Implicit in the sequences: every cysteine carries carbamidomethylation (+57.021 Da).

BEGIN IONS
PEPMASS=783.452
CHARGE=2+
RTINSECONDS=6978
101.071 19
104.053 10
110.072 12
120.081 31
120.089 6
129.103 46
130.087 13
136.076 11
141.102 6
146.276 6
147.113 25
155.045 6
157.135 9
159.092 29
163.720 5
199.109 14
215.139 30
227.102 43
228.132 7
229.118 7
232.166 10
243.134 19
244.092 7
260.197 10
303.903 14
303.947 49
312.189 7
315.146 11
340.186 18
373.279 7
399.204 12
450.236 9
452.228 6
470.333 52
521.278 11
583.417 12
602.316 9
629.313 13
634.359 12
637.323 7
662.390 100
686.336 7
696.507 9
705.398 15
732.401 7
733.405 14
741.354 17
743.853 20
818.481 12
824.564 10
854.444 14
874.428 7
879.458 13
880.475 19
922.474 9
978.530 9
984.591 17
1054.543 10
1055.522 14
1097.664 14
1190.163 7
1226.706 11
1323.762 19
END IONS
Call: LEPELCQILPLLK [0.99]
PTMs: only the fixed ones; Share of listed intensity explained: 45%; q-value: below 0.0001; Source protein: Toll-like receptor 3 (Tlr3, Q99MB1); Residues: 91-103; Protein's organism: Mus musculus; Measured neutral mass: 1564.889 Da; Residues whose order the peaks leave open: L1-E2
Peak identities: y1 (147.113), y2 (260.197), y3 (373.279), y4 (470.333), y5 (583.417), y6 (696.507), y7 (824.564), y8 (984.591), y9 (1097.664), y10 (1226.706), y11 (1323.762), y11^2 (662.390), b2 (243.134), b3 (340.186), y1-H2O (129.103), y1-NH3 (130.087), a2 (215.139), a3 (312.189), int. PELCQI (741.354), imm Q (101.071)

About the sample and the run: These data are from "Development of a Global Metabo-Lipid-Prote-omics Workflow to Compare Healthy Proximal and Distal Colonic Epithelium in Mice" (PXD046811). Sample origin: Mus musculus. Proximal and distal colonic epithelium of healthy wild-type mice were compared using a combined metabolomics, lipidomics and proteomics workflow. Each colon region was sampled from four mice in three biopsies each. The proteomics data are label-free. The sample: genotype: wild type; health: healthy. The digestion used trypsin. Mass spectrometer Q Exactive HF-X, fragmentation HCD.